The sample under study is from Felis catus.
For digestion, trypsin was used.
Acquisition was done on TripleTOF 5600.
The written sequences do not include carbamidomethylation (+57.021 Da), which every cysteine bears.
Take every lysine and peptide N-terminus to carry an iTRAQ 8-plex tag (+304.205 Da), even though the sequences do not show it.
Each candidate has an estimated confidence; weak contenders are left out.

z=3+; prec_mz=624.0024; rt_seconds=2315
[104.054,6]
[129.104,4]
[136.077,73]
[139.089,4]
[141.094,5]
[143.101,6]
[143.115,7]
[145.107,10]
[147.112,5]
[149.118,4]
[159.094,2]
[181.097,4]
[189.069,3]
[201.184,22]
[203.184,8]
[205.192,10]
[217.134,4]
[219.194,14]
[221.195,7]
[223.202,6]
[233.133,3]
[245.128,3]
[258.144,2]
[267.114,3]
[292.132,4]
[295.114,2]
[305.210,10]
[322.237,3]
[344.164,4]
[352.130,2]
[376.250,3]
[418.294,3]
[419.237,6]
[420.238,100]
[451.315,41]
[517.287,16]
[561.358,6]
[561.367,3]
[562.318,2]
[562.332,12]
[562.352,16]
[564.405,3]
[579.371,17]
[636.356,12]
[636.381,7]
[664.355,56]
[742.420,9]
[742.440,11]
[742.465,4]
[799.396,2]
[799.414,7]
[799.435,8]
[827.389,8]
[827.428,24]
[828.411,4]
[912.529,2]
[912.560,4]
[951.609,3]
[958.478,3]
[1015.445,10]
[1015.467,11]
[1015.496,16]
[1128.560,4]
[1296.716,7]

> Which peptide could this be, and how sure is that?
1. DPFYMGLYQK (99%)

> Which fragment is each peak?
ion	m/z
immonium M	104.05
immonium Y	136.08
internal MG	189.07
internal PF-CO	217.13
internal PF	245.13
cleaved tag	305.21
internal YMG	352.13
b1	420.24
y1	451.32
b2	517.29
y2-H2O	561.37
y2-NH3	562.35
y2	579.37
a3	636.36
b3	664.36
y3	742.44
b4	827.43
y5	912.56
b5	958.48
b6	1015.50
b7	1128.56

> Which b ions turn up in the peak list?
b1, b2, b3, b4, b5, b6 and b7.